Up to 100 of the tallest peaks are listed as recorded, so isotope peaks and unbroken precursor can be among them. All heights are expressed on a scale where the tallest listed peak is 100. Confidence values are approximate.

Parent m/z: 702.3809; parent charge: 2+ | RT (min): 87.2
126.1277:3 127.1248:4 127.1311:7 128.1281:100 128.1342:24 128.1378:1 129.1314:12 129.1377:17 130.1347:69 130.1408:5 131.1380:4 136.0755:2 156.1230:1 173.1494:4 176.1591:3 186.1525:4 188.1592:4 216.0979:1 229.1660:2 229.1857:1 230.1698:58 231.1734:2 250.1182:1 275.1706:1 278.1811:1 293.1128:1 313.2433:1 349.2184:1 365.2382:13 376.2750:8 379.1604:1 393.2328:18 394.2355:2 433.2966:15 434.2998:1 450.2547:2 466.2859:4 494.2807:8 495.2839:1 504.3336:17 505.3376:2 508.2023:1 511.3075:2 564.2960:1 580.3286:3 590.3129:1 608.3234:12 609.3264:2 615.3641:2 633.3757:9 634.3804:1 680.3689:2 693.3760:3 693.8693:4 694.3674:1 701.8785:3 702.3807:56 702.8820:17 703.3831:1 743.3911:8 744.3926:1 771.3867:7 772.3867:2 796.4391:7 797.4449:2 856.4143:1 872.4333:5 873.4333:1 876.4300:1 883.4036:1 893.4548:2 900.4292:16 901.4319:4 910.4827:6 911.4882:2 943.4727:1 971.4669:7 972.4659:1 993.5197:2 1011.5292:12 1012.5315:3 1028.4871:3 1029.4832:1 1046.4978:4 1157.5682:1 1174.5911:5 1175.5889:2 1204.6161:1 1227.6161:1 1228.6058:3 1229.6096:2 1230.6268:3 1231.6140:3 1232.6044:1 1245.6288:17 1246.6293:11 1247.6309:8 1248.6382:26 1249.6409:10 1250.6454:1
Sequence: (tmt)-YTNYEAGK(tmt), probability 99%
Mods: a TMT 6/10/11-plex tag on the N-terminus and a TMT 6/10/11-plex tag on K8
Theoretical neutral mass: 1402.7498 Da
Error: -1.8 ppm
Intensity explained: 82%
Cleavages seen: 7 of 7
Source protein: Glutathione S-transferase P (GSTP1, P09211)
Location: 109-116
Cleavage: one end was not made by the enzyme
Order not fixed by the main ion series: none
Ions assigned: 128.1281 reporter ion; 130.1347 reporter ion; 230.1698 tag ion; 702.3807 prec++; 128.1342 reporter ion; 393.2328 b1; 129.1377 reporter ion; 504.3336 y3; 702.8820 prec++ M+1; 900.4292 b5; 433.2966 y2; 365.2382 a1; 129.1314 reporter ion; 1011.5292 y7; 608.3234 b3; 633.3757 y4; 494.2807 b2; 376.2750 y1; 743.3911 a4; 771.3867 b4; 796.4391 y5; 127.1311 reporter ion; 971.4669 b6; 910.4827 y6; 130.1408 reporter ion; 872.4333 a5; 693.8693 prec-NH3++; 901.4319 b5 M+1; 131.1380 reporter ion; 466.2859 a2; 127.1248 reporter ion; 580.3286 a3; 1012.5315 y7 M+1; 693.3760 prec-H2O++; 1028.4871 b7; 126.1277 reporter ion; 893.4548 y6-NH3; 615.3641 y4-H2O; 136.0755 imm Y; 993.5197 y7-H2O; 609.3264 b3 M+1; 911.4882 y6 M+1; 394.2355 b1 M+1; 797.4449 y5 M+1; 505.3376 y3 M+1; 772.3867 b4 M+1; 231.1734 tag ion M+1; 1029.4832 b7 M+1; 744.3926 a4 M+1; 434.2998 y2 M+1; 943.4727 a6; 216.0979 internal TN; 972.4659 b6 M+1; 703.3831 prec++ M+2; 495.2839 b2 M+1; 634.3804 y4 M+1; 590.3129 b3-H2O; 293.1128 internal YE; 694.3674 prec-NH3++ M+1; 379.1604 internal TNY; 883.4036 b5-NH3; 508.2023 internal TNYE; 873.4333 a5 M+1; 128.1378 reporter ion

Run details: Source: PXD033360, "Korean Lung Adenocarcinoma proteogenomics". The sample derives from Homo sapiens. Experimental condition: material: lung tissue; clinical group: never-smoker lung adenocarcinoma without EGFR or ALK alteration; extract: tryptic peptides, high-pH reversed-phase fraction, global proteome; fraction: 12. Protease used: trypsin. Acquisition: HCD on Q Exactive.